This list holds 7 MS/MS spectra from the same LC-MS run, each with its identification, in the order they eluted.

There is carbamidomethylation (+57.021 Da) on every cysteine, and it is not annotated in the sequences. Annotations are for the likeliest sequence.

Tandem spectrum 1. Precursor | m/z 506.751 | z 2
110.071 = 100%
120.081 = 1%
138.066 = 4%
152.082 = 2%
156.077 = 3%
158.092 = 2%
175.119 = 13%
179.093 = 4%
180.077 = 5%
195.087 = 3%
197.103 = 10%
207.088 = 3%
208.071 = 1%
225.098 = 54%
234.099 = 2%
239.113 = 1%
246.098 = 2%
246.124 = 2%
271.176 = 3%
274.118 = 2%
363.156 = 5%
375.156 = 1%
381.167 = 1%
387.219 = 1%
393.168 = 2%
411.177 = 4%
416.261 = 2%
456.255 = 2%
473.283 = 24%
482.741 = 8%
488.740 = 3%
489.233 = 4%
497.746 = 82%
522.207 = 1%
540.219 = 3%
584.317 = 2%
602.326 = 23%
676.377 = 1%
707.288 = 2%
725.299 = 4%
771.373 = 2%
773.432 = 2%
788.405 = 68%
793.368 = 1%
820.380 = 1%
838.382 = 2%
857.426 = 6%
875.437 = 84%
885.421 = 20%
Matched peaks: {"110.071": "imm. H", "875.437": "y8", "497.746": "parent-18(2+)", "788.405": "y7", "225.098": "b2", "473.283": "y5", "602.326": "y6", "175.119": "y1", "197.103": "a2", "857.426": "y8-18", "363.156": "b7(2+)", "725.299": "b7", "411.177": "b3", "207.088": "b2-18", "540.219": "b4", "271.176": "y2-17", "707.288": "b7-18", "246.124": "int(SW-28)", "274.118": "int(SW)", "393.168": "b3-18", "158.092": "y1-17", "416.261": "y4", "771.373": "y7-17", "584.317": "y6-18", "838.382": "b8", "456.255": "y5-17", "820.380": "b8-18", "522.207": "b4-18"}
Putative IDs:
  HSWEGGAIR	99%

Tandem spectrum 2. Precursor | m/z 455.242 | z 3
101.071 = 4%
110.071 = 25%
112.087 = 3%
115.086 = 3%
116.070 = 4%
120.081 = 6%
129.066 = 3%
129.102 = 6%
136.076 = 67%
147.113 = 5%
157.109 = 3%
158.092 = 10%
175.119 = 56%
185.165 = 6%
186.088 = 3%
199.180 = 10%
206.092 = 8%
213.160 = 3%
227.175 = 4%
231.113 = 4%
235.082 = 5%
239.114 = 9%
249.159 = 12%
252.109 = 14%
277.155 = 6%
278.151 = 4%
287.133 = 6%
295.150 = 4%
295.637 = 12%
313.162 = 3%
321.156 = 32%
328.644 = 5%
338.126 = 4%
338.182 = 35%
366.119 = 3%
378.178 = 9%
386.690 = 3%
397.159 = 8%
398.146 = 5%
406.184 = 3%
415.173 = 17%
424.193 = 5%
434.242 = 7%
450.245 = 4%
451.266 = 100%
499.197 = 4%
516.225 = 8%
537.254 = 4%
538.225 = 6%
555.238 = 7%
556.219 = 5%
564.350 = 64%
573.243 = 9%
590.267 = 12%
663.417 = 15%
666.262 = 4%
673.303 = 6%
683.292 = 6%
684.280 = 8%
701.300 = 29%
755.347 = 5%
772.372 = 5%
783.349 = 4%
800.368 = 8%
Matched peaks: {"451.266": "y3", "136.076": "imm. Y", "564.350": "y4", "175.119": "y1", "338.182": "y2", "321.156": "y2-17", "701.300": "b6", "110.071": "imm. H", "415.173": "b3", "663.417": "y5", "252.109": "int(NH)", "249.159": "int(IY-28)", "199.180": "int(II-28)", "158.092": "y1-17", "239.114": "int(HT)", "573.243": "b5", "800.368": "b7", "684.280": "b6-17", "397.159": "b3-18", "516.225": "b4", "434.242": "y3-17", "683.292": "b6-18", "185.165": "int(VI-28)", "287.133": "int(TGQ)", "673.303": "a6", "277.155": "int(IY)", "424.193": "int(HTGQ)", "556.219": "b5-17", "398.146": "b3-17", "772.372": "a7", "227.175": "int(II)", "101.071": "imm. Q", "783.349": "b7-17", "499.197": "b4-17", "213.160": "int(VI)", "186.088": "int(GQ)", "112.087": "imm. R-17", "157.109": "y1-18"}
Putative IDs:
  YNHTGQVIIYR	99%

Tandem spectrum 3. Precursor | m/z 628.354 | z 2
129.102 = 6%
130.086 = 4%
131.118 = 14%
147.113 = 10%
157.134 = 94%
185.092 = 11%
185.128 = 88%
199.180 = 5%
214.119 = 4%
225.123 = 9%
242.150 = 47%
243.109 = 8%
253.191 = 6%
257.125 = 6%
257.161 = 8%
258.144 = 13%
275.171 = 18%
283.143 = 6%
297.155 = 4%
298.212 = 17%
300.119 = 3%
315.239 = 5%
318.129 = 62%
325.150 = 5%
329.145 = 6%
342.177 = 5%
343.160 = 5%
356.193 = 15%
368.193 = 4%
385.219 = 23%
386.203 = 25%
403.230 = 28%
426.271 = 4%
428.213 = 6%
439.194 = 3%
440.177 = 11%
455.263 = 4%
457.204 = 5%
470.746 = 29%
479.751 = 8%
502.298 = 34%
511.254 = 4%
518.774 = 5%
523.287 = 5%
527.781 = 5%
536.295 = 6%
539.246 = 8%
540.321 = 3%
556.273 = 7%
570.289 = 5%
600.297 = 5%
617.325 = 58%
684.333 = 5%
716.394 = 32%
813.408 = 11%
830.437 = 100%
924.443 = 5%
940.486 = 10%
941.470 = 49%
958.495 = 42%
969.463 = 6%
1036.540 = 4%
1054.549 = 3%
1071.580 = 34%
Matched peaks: {"830.437": "y7", "157.134": "a2", "185.128": "b2", "617.325": "y5", "941.470": "y8-17", "242.150": "int(IQ)", "958.495": "y8", "1071.580": "y9", "502.298": "y4", "716.394": "y6", "470.746": "y8-18(2+)", "403.230": "y3", "386.203": "y3-17", "385.219": "y3-18", "275.171": "y2", "298.212": "b3", "356.193": "int(IQN)", "258.144": "y2-17", "813.408": "y7-17", "940.486": "y8-18", "147.113": "y1", "257.161": "y2-18", "479.751": "y8(2+)", "243.109": "int(QN)", "536.295": "y9(2+)", "329.145": "int(NVD)", "257.125": "int(QQ)", "428.213": "int(NVDV)", "129.102": "y1-18", "523.287": "b5-17", "342.177": "int(QNV)", "457.204": "int(QNVD)", "527.781": "y9-17(2+)", "343.160": "int(DVQ)", "600.297": "y5-17", "214.119": "int(NV)", "455.263": "int(IQNV)", "130.086": "y1-17", "426.271": "b4", "1054.549": "y9-17"}
Putative IDs:
  AIIQNVDVQQK	99%

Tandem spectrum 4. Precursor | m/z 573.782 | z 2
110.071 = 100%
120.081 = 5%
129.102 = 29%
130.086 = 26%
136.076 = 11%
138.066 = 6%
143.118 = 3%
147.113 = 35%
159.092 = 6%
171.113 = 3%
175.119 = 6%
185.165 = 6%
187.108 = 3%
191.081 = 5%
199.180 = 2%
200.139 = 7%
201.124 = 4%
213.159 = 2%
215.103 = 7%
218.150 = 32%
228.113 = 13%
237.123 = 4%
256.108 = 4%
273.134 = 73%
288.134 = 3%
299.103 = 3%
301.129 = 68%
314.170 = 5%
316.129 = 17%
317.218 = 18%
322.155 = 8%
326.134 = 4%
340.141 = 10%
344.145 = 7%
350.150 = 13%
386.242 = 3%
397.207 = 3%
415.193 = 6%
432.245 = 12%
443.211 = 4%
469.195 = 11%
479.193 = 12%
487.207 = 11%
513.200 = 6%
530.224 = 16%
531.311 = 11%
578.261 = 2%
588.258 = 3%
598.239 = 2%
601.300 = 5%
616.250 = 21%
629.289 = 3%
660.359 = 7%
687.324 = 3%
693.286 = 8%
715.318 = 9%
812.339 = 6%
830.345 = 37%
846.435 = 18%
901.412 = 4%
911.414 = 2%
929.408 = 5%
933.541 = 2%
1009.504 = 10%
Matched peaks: {"110.071": "imm. H", "273.134": "a2", "301.129": "b2", "830.345": "b6", "147.113": "y1", "218.150": "y2", "129.102": "y1-18", "130.086": "y1-17", "616.250": "b4", "846.435": "y7", "317.218": "y3", "316.129": "int(WE)", "530.224": "int(WEVD)", "350.150": "int(YW)", "432.245": "y4", "479.193": "int(YWE)", "531.311": "y5", "136.076": "imm. Y", "469.195": "b3-18", "487.207": "b3", "1009.504": "y8", "715.318": "b5", "322.155": "int(YW-28)", "660.359": "y6", "344.145": "int(EVD)", "200.139": "y2-18", "215.103": "int(VD)", "159.092": "imm. W", "812.339": "b6-18", "929.408": "b7", "314.170": "int(VDV)", "443.211": "int(EVDV)", "326.134": "int(EVD-18)", "201.124": "y2-17", "288.134": "int(WE-28)", "171.113": "int(VA)", "187.108": "int(VD-28)", "687.324": "a5", "143.118": "int(VA-28)", "588.258": "a4", "578.261": "int(YWEV)", "598.239": "b4-18"}
Putative IDs:
  HYWEVDVAK	99%

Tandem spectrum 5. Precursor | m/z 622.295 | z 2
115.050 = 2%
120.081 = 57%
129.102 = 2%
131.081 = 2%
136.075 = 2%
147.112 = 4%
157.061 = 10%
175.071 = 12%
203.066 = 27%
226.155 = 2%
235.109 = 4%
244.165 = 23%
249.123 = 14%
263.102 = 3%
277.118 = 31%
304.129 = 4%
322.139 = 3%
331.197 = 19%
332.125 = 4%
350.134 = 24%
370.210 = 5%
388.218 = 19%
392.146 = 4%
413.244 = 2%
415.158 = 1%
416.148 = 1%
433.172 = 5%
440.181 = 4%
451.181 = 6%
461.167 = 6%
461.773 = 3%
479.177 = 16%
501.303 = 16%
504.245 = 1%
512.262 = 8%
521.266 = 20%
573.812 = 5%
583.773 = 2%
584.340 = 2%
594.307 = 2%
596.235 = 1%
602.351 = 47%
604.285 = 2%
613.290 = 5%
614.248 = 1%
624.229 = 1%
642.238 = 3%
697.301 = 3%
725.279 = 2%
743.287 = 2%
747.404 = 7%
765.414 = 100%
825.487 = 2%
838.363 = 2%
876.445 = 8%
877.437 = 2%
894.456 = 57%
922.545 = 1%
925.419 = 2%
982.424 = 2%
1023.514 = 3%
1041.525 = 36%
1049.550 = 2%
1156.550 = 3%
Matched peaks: {"765.414": "y7", "894.456": "y8", "120.081": "imm. F", "602.351": "y6", "1041.525": "y9", "277.118": "int(FE)", "203.066": "b2", "350.134": "b3", "244.165": "y2", "521.266": "y9(2+)", "388.218": "y4", "331.197": "y3", "479.177": "b4", "501.303": "y5", "249.123": "int(FE-28)", "175.071": "a2", "512.262": "y9-18(2+)", "876.445": "y8-18", "747.404": "y7-18", "461.167": "b4-18", "451.181": "a4", "370.210": "y4-18", "613.290": "parent-18(2+)", "440.181": "int(FEY)", "235.109": "int(DF-28)", "147.112": "y1", "392.146": "int(DFE)", "332.125": "b3-18", "642.238": "b5", "1023.514": "y9-18", "263.102": "int(DF)", "1156.550": "y10", "322.139": "a3", "743.287": "b6", "226.155": "y2-18", "725.279": "b6-18", "877.437": "y8-17", "584.340": "y6-18", "136.075": "imm. Y", "838.363": "b7-18", "129.102": "y1-18", "624.229": "b5-18", "614.248": "a5"}
Putative IDs:
  SDFEYTLGSPK	99%

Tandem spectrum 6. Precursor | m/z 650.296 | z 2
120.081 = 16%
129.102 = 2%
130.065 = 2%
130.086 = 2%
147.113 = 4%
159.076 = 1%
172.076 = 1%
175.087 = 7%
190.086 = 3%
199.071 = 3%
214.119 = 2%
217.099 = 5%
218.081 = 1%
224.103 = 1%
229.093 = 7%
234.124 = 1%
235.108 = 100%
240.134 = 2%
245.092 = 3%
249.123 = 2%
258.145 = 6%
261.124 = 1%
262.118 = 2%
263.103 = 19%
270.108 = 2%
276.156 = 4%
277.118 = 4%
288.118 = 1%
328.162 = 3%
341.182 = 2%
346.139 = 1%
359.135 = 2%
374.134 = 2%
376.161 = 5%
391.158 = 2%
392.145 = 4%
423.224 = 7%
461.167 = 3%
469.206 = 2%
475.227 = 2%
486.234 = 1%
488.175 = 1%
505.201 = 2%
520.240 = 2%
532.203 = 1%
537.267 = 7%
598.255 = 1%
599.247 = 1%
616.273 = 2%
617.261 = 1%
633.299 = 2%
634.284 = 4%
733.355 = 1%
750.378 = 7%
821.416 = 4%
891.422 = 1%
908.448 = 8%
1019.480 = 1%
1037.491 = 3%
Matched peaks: {"235.108": "a2", "263.103": "b2", "120.081": "imm. F", "908.448": "y8", "423.224": "y3", "750.378": "y6", "537.267": "y4", "229.093": "int(NN)", "258.145": "y2-18", "376.161": "int(NNF)", "276.156": "y2", "277.118": "int(FE)", "821.416": "y7", "634.284": "y5-17", "147.113": "y1", "392.145": "b3", "245.092": "b2-18", "328.162": "int(VNN)", "1037.491": "y9", "461.167": "b4-18", "214.119": "int(VN)", "249.123": "int(FE-28)", "129.102": "y1-18", "520.240": "y4-17", "270.108": "int(ESA-18)", "130.086": "y1-17", "262.118": "int(NF)", "374.134": "b3-18", "505.201": "int(NNFE)", "391.158": "int(NFE)", "633.299": "y5-18", "475.227": "int(VNNF)", "1019.480": "y9-18", "234.124": "int(NF-28)", "288.118": "int(ESA)", "891.422": "y8-17", "733.355": "y6-17", "159.076": "int(SA)", "532.203": "b5-18"}
Putative IDs:
  DFESAVNNFEK	99%

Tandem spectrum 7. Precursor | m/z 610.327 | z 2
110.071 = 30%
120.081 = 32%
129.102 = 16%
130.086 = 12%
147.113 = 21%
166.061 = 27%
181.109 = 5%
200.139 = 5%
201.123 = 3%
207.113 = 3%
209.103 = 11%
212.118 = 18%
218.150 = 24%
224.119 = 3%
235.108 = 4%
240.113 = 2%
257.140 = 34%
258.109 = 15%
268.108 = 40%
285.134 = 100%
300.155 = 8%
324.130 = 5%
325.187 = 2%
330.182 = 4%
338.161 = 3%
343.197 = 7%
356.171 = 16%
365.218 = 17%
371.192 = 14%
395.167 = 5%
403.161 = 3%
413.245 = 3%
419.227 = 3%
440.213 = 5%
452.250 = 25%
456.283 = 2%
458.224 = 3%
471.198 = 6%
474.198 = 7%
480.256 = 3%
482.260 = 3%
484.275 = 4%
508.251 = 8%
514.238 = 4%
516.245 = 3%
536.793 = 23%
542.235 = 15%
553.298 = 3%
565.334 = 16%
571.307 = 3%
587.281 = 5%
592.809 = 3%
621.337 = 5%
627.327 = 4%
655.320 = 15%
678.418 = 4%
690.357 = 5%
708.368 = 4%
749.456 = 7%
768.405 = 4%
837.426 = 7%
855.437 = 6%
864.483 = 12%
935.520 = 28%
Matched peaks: {"285.134": "b2", "257.140": "a2", "120.081": "imm. F", "110.071": "imm. H", "935.520": "y9", "452.250": "y4", "218.150": "y2", "536.793": "y10(2+)", "147.113": "y1", "365.218": "y3", "129.102": "y1-18", "356.171": "b3", "565.334": "y5", "655.320": "b6", "258.109": "int(ADA)", "542.235": "b5", "371.192": "int(ADAI)", "864.483": "y8", "130.086": "y1-17", "209.103": "int(HA)", "300.155": "int(DAI)", "837.426": "b8-18", "749.456": "y7", "471.198": "b4", "855.437": "b8", "395.167": "int(HADA)", "200.139": "y2-18", "181.109": "int(HA-28)", "324.130": "int(HAD)", "678.418": "y6", "768.405": "b7", "627.327": "a6", "235.108": "int(SF)", "514.238": "a5", "419.227": "int(LSFA)", "201.123": "y2-17", "338.161": "b3-18", "207.113": "int(SF-28)"}
Putative IDs:
  FHADAILSFAK	99%

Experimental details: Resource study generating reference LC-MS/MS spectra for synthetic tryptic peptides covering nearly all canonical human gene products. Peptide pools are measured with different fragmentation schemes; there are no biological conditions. The fragments were produced by HCD. Sample: chemically synthesised peptides.